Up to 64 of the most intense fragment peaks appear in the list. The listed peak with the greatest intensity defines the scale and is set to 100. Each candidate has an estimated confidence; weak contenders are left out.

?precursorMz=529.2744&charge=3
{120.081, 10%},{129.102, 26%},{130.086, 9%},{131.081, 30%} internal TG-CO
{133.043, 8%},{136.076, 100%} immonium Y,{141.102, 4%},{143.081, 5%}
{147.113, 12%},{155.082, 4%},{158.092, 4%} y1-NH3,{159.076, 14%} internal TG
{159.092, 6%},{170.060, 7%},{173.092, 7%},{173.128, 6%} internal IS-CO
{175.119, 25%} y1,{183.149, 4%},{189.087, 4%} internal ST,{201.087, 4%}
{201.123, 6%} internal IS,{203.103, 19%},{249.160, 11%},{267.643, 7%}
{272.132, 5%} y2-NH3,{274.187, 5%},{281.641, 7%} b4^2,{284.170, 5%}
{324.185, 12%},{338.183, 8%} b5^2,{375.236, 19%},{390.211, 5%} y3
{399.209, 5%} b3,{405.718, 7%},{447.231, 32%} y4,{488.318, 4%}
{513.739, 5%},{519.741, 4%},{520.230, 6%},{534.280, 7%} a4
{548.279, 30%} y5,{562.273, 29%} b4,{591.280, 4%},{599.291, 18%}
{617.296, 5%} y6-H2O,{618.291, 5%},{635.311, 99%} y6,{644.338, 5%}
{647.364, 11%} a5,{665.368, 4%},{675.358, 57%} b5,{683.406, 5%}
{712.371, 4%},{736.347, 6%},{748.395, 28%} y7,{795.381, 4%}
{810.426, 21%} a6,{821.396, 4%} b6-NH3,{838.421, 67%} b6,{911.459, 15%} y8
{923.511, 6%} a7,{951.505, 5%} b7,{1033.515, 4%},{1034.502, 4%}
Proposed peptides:
* QRNYLYISTGTNR 99%
Mods: none; Elemental formula: C68H108N22O22; Monoisotopic mass: 1584.8009 Da; Precursor mass error: +0.3 ppm; Matched intensity: 70%; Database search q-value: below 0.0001; Protein match: Complement component c3b, tandem duplicate 1 (LOC127354096, A0A8C4GSL5); Order not shown by the fragments: Q1-N3, T11-N12

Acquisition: The sample originates from Dicentrarchus labrax. The protease here was trypsin. The mass spectrometer used for acquisition was Orbitrap Exploris 480.